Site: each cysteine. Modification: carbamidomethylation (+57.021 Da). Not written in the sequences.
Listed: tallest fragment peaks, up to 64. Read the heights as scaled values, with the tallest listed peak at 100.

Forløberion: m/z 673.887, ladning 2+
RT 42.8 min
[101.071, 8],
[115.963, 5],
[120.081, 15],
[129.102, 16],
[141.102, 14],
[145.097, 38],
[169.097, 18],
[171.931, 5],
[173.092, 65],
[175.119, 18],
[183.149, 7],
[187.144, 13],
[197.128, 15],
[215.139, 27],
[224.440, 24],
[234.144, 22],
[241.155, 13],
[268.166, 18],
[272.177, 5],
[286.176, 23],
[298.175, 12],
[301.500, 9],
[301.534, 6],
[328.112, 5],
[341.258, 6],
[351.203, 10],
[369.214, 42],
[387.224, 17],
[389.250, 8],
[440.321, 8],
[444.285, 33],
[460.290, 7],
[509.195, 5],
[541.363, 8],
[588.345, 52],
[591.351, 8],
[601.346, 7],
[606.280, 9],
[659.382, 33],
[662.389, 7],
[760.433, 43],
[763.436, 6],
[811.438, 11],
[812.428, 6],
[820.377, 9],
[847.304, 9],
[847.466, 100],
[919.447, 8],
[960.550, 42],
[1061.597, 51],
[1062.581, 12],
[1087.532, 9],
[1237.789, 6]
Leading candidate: TALTLSTAGAATLR (0.99)
Monoisotopic mass: 1345.7565 Da; Matched intensity: 63%; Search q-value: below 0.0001; From protein: Probable cytosol aminopeptidase (pepA, A0ABY6I793); Measured neutral mass: 1345.759 Da
Annotation:
175.12: y1
389.25: y3
460.29: y4
588.35: y6
659.38: y7
760.43: y8
847.47: y9
960.55: y10
1061.60: y11
173.09: b2
286.18: b3
387.22: b4
268.17: b3-H2O
369.21: b4-H2O
145.10: a2
187.14: internal LT-CO
197.13: internal LT-H2O
215.14: internal LT

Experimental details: This sample is of Streptomyces peucetius subsp. caesius origin. Enzyme used for proteolysis: trypsin. Fragment spectra were generated by HCD and measured on Q Exactive HF.